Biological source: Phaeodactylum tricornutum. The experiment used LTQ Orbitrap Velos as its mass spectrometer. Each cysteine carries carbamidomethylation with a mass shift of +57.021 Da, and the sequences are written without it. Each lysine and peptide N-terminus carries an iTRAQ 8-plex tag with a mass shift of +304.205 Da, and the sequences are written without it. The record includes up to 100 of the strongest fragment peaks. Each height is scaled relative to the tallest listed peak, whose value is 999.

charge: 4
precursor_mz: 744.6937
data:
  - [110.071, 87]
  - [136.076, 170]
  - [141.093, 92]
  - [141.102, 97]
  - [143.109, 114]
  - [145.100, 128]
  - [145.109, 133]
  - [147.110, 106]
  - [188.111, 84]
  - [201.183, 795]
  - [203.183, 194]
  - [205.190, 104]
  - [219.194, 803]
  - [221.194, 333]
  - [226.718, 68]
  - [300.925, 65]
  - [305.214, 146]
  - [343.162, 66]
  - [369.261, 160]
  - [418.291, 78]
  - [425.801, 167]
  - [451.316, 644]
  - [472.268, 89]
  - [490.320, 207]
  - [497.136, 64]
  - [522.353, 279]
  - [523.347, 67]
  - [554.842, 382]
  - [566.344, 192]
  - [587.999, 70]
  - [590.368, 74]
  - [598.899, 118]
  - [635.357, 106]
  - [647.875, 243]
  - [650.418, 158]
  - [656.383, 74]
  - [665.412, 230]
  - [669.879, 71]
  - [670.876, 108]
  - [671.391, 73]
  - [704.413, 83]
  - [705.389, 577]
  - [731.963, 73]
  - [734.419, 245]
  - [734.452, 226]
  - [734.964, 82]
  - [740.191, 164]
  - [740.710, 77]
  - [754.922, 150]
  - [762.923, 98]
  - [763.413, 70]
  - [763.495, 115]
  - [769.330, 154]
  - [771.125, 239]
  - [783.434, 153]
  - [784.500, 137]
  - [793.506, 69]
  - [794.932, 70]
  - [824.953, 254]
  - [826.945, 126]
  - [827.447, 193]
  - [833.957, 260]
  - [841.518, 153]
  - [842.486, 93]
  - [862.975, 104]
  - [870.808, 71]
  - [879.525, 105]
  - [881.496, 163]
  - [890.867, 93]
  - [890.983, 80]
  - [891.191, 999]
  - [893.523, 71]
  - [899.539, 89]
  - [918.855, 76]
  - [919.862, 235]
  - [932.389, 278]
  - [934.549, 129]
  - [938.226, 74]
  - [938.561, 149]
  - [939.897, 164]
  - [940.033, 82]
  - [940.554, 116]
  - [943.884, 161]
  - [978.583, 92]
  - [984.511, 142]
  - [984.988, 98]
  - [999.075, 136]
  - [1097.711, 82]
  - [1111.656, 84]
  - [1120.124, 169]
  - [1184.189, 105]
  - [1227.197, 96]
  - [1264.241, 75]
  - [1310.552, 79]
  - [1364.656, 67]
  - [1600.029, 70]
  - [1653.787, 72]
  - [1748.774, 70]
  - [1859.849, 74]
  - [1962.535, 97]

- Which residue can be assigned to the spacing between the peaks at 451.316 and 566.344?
  Difference 115.028, in line with aspartate (D) (residue mass 115.027).

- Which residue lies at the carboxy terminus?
  Lysine (K).

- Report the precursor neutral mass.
  Evaluating 4 × (m/z − 1.00728) gives 2974.746 Da.

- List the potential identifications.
  KLEEADDVGTIVKVDK - 99%

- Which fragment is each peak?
  y1 451.316
y2 566.344
y3 665.412
y4 1097.711
y5^2 598.899
y10^2 841.518
y12^2 934.549
y13^2 999.075
y15^2 1120.124
b1^2 369.261
b2^2 425.801
b3^2 490.320
b4^2 554.842
b6^2 647.875
b7^2 705.389
b8^2 754.922
b9^2 783.434
b10^2 833.957
b12^2 940.033
b13^3 771.125
b15^3 842.486
b10-H2O^2 824.953
b11-H2O^2 881.496
parent-H2O^4 740.191
tag ion 305.214

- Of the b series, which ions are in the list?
  b1, b2, b3, b4, b6, b7, b8, b9, b10, b12, b13 and b15.

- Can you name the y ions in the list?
  y1, y2, y3, y4, y5, y10, y12, y13 and y15.

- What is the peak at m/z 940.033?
  m/z 940.033, ion b12^2, the first 12 residues (KLEEADDVGTIV), charge 2+.